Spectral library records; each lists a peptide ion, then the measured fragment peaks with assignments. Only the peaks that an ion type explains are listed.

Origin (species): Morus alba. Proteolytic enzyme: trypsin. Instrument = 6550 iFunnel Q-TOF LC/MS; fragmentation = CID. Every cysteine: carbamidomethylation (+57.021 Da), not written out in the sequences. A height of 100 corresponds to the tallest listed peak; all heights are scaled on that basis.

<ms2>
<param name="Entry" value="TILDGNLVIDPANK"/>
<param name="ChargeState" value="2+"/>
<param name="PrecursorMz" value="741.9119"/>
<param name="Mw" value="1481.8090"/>
<mz>70.064 86.097 187.142 197.124 215.137 261.156 283.138 328.220 332.190 429.243 443.252 544.270 634.840 657.351 756.419 809.445 869.500 1040.580 1155.609 1268.686</mz>
<h>12 23 100 12 74 21 11 19 12 44 40 27 25 44 38 19 19 13 13 33</h>
<annotation>"Imm-P" "Imm-L/I" "a2" "b2-H2O" "b2" "y2" "internal-PAN" "b3" "y3" "y4" "b4" "y5" "y12^2" "y6" "y7" "b8-NH3" "y8" "y10" "y11" "y12"</annotation>
</ms2>
Posterior probability: 99%

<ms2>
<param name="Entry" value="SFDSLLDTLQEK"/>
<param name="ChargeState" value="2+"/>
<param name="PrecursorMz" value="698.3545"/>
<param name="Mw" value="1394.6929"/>
<mz>86.097 147.112 201.121 207.111 235.107 263.101 350.135 404.212 419.150 437.168 517.292 532.237 618.351 645.328 689.342 716.332 733.366 846.449 959.533 1161.588</mz>
<h>50 36 26 100 27 11 21 13 11 11 9 23 15 21 16 9 55 57 12 19</h>
<annotation>"Imm-L/I" "y1" "internal-SL" "a2" "b2" "internal-FD" "b3" "y3" "b4-H2O" "b4" "y4" "b5-H2O" "y5" "b6-H2O" "parent-H2O^2" "y6-NH3" "y6" "y7" "y8" "y10"</annotation>
</ms2>
Posterior probability: 99%

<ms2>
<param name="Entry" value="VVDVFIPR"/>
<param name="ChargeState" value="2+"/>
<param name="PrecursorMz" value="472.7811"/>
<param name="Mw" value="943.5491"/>
<mz>70.062 72.079 86.094 120.080 171.151 187.106 199.143 215.100 272.169 314.173 385.249 532.322 631.392 746.413</mz>
<h>7 50 47 14 88 21 38 30 27 26 9 18 9 100</h>
<annotation>"Imm-P" "Imm-V" "Imm-L/I" "Imm-F" "a2" "internal-VD-CO" "b2" "internal-VD" "y2" "b3" "y3" "y4" "y5" "y6"</annotation>
</ms2>
Posterior probability: 99%